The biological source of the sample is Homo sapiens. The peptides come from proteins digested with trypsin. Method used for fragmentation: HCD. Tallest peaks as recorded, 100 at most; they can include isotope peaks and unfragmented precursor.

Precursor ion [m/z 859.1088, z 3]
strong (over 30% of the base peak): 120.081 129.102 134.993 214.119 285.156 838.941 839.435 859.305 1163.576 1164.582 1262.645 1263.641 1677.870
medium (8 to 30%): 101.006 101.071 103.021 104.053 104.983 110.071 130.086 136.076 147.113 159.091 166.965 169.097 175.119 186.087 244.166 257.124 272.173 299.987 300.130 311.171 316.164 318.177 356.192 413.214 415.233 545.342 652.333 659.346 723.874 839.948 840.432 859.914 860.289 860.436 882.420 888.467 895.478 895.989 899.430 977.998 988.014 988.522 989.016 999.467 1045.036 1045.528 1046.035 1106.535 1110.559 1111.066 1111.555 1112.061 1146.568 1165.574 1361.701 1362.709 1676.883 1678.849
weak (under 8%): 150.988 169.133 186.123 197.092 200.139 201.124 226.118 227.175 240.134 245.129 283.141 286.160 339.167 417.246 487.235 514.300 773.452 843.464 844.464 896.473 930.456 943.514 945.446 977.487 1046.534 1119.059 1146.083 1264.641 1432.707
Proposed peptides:
1) VNAAMNGQLPFAVVGSMDEVKVGNK [99%]
Chemical formula: C111H183N31O35S2
Matched intensity: 55%
Protein: Septin-10 (SEPTIN10, Q9P0V9)
Location: 249-273
Species: Homo sapiens
Measured neutral mass: 2574.305 Da
Assigned peaks:
101.071: immonium Q
104.053: immonium M
120.081: immonium F
129.102: y1-18
130.086: y1-17
147.113: y1
186.087: int NA
186.123: a2
197.092: b2-17
214.119: b2
245.129: int PF
257.124: int NAA
285.156: b3
286.160: b3 isotope
300.130: int NGQ
316.164: int PFA
318.177: y3
339.167: b4-17
356.192: b4
413.214: int NGQL
415.233: int PFAV
417.246: y4
487.235: b5
514.300: int PFAVV
545.342: y5
773.452: y7
838.941: y16^2+
839.435: y16^2+ isotope
882.420: b9-17
888.467: y8
895.478: y17^2+
899.430: b9
988.014: y19^2+
988.522: y19^2+ isotope
989.016: y19^2+ 2nd isotope
1045.036: y20^2+
1106.535: y10
1110.559: y21^2+
1111.066: y21^2+ isotope
1163.576: y11
1164.582: y11 isotope
1262.645: y12
1263.641: y12 isotope
1264.641: y12 2nd isotope
1361.701: y13
1362.709: y13 isotope
1676.883: y16